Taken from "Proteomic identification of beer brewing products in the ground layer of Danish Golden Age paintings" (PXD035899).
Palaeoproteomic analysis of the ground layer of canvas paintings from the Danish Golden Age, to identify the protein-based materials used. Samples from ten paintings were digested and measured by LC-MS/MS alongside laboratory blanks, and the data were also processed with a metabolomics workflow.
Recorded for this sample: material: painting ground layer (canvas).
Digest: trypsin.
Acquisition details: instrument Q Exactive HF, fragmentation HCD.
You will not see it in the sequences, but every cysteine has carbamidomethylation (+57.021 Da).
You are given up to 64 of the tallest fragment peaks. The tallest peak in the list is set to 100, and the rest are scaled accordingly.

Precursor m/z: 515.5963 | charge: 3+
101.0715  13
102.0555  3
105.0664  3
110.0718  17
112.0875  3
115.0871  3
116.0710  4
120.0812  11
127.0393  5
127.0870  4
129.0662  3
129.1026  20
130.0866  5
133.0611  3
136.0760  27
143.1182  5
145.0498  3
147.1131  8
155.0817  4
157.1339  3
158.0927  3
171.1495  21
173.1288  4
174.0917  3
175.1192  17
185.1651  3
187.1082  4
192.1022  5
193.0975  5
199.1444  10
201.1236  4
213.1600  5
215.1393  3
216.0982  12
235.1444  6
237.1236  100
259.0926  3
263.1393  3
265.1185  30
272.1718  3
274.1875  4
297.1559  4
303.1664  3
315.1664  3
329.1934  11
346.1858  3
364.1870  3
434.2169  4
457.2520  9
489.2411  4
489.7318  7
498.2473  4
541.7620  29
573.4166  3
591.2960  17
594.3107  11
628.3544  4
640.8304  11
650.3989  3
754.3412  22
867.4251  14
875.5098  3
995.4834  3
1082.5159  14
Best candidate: TYVVSQICHQGPR
Reliability: 0.99
Modified residues: only the fixed ones | Theoretical neutral mass: 1543.7565 Da | Precursor error: +6.8 ppm | Intensity explained: 76% | Backbone bonds with an ion: 11 of 12 | Protein: Trypsin inhibitor CMe (ITR1, P01086) | Order not fixed by the main ion series: T1-Y2
Peak identities:
175.1192	y1
272.1718	y2
329.1934	y3
457.2520	y4
594.3107	y5
754.3412	y6
867.4251	y7
434.2169	y7 2+
995.4834	y8
498.2473	y8 2+
1082.5159	y9
541.7620	y9 2+
591.2960	y10 2+
640.8304	y11 2+
265.1185	b2
364.1870	b3
158.0927	y1-NH3
489.7318	y8-NH3 2+
237.1236	a2
127.0870	GP-CO internal
155.0817	GP internal
171.1495	VV-CO internal
187.1082	VS internal
199.1444	VV internal
216.0982	SQ internal
235.1444	YV-CO internal
263.1393	YV internal
297.1559	VSQ-H2O internal
315.1664	VSQ internal
101.0715	imm Q
110.0718	imm H
112.0875	imm R-NH3
136.0760	imm Y